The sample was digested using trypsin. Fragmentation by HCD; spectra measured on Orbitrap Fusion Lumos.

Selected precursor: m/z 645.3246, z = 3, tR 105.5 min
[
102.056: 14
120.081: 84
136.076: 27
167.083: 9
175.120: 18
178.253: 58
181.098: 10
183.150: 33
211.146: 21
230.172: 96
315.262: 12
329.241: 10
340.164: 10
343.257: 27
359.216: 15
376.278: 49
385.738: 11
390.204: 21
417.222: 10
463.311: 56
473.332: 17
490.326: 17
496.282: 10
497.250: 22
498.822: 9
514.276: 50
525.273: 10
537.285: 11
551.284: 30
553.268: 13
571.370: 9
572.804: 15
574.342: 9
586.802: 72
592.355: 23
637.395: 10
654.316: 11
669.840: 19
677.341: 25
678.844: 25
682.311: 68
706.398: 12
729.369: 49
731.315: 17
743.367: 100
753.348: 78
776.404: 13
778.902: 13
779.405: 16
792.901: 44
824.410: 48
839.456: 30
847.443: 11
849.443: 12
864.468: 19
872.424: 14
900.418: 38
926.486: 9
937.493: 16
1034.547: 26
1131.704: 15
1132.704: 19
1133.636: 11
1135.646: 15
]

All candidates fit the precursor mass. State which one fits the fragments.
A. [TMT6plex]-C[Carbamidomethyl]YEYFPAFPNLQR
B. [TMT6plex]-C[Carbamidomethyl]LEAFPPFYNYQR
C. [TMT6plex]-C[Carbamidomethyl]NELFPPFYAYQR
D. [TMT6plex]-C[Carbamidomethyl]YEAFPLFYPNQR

D: [TMT6plex]-C[Carbamidomethyl]YEAFPLFYPNQR. Matched ions (b and y): 4 for A, 2 for B, 3 for C and 12 for D.

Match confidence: very strong
Marked peaks:
102.056 imm(E)
120.081 imm(F)
136.076 imm(Y)
175.120 y1
230.172 whole tag
340.164 internal PNQ
390.204 b1
417.222 y3
497.250 y4-NH3
514.276 y4
525.273 a2
553.268 b2
654.316 a3
677.341 y5
682.311 b3
753.348 b4
824.410 y6
872.424 a5
900.418 b5
937.493 y7
1034.547 y8